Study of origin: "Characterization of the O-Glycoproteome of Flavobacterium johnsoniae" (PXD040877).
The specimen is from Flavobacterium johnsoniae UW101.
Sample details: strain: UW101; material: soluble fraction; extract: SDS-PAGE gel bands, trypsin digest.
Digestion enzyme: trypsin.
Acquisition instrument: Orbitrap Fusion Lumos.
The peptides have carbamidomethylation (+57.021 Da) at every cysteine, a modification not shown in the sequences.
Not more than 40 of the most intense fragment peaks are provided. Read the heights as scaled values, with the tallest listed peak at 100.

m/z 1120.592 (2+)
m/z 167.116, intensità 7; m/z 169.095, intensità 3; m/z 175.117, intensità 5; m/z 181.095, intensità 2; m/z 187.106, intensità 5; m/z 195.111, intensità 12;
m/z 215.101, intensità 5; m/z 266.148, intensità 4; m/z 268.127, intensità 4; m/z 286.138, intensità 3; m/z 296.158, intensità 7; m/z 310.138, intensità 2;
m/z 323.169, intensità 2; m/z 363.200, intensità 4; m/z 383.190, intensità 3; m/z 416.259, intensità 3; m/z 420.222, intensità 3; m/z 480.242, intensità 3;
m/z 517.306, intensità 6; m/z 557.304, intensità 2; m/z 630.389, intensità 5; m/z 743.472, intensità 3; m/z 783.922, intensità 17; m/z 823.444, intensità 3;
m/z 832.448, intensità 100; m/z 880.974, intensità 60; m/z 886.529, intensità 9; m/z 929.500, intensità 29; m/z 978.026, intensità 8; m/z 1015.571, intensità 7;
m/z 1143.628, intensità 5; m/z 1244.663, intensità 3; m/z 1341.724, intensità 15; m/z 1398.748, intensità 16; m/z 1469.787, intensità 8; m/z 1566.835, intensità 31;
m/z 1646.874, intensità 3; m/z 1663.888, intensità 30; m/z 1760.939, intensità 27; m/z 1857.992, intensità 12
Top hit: DVAPPPPPAGPTQEE(me)LLTQIR
Certainty: fairly high
Other possibilities: none close
PTMs: methylation on E15
Molecular formula: C100H162N26O32
Calculated monoisotopic mass: 2239.1848 Da
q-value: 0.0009
From protein: Large-conductance mechanosensitive channel (mscL, A5FKC3)
Position in protein: 100-120
Taxon: Flavobacterium johnsoniae
Measured neutral mass: 2239.169 Da
Stretches of unproven order: D1-V2, P11-T12, Q19-I20
Marked peaks:
175.117	y1
416.259	y3
517.306	y4
630.389	y5
743.472	y6
886.529	y7
1015.571	y8
1143.628	y9
1341.724	y11
1398.748	y12
1469.787	y13
1566.835	y14
783.922	y14++
1663.888	y15
832.448	y15++
1760.939	y16
880.974	y16++
1857.992	y17
929.500	y17++
978.026	y18++
215.101	b2
286.138	b3
383.190	b4
480.242	b5
1646.874	y15-NH3
823.444	y15-H2O++
268.127	b3-H2O
187.106	a2
167.116	PP-CO internal
169.095	AP internal
195.111	PP internal
266.148	APP internal
323.169	PPAG internal
363.200	APPP internal
420.222	PPPAG internal
557.304	PPPPPA internal